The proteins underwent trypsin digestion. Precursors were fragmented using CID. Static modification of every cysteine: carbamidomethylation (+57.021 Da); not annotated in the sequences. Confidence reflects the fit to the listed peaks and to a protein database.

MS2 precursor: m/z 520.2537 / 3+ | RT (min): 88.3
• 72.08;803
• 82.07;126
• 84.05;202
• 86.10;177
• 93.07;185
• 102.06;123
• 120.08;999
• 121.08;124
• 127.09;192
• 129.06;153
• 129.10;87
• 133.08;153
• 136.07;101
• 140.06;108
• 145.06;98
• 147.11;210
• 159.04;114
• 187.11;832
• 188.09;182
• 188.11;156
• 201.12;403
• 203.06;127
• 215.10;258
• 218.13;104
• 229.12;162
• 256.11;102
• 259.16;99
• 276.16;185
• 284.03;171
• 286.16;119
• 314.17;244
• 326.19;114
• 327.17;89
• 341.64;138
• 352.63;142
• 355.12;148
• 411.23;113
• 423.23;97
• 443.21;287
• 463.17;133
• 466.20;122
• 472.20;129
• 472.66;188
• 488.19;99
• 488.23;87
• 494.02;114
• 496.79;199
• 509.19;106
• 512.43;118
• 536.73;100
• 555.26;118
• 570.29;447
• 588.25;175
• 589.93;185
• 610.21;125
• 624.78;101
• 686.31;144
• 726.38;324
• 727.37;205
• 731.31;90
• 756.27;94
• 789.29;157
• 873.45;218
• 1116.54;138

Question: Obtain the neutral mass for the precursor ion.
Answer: The m/z less the proton mass (1.00728), all multiplied by 3, is 1557.739 Da.

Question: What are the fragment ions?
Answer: 147.11 y1, 276.16 y2, 423.23 y3, 570.29 y4, 726.38 y6, 873.45 y7, 1116.54 y9, 215.10 b2, 314.17 b3, 443.21 b4, 686.31 b6, 129.10 y1-H2O, 187.11 a2, 229.12 internal VE, 472.20 internal VEDQ, 72.08 immonium V, 120.08 immonium F

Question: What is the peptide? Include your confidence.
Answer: DVVEDQFGVFFEK, probability 0.99

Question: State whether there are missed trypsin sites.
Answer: It has none.

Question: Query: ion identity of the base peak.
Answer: You are looking at immonium F at m/z 120.08, which corresponds to the immonium ion of phenylalanine.